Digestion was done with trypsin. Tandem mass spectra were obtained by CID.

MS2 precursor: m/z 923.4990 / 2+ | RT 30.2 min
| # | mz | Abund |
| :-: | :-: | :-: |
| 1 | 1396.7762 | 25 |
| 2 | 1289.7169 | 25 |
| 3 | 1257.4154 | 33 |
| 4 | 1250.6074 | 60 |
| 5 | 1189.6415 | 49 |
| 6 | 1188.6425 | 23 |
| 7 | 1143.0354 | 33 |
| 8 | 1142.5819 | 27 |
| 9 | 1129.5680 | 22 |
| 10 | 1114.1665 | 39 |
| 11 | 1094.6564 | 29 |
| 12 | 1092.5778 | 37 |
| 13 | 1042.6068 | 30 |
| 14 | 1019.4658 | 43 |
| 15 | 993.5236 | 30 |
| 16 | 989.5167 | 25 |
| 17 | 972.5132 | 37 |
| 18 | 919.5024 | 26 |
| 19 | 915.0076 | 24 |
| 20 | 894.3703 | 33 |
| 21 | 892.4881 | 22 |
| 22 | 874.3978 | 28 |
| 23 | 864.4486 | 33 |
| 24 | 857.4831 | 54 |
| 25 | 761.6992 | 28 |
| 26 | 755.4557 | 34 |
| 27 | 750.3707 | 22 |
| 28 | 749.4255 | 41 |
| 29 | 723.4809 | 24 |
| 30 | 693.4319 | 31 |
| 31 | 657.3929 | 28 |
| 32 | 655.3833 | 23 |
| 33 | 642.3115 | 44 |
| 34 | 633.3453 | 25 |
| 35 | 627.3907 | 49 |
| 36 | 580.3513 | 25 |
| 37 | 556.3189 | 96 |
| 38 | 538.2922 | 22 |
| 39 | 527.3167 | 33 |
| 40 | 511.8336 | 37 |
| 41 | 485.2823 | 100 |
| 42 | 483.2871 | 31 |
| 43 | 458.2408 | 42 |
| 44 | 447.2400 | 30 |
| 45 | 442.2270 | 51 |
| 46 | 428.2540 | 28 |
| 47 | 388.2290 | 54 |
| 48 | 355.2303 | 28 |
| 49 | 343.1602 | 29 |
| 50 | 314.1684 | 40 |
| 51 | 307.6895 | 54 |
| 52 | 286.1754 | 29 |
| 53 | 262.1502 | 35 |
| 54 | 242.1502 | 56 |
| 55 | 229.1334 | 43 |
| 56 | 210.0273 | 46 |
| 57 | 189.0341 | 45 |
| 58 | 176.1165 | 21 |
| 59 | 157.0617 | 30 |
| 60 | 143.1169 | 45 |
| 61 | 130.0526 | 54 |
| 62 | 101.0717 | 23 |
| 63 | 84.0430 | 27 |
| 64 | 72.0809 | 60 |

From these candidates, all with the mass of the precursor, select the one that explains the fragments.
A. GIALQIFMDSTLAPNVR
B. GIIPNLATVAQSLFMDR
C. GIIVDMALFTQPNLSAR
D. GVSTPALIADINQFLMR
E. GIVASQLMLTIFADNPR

Which one? A, GIALQIFMDSTLAPNVR. b and y ions matched in the spectrum: 10 for A, 0 for B, 1 for C, 1 for D and 2 for E.

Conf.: 0.99
Matched peaks: 72.08: imm(V) | 84.04: imm(Q-NH3) | 101.07: imm(Q) | 143.12: a2 | 242.15: b3 | 286.18: int(TLA) | 355.23: b4 | 388.23: y3 | 483.29: b5 | 485.28: y4 | 556.32: y5 | 857.48: y8 | 972.51: y9 | 989.52: b9 | 1250.61: y11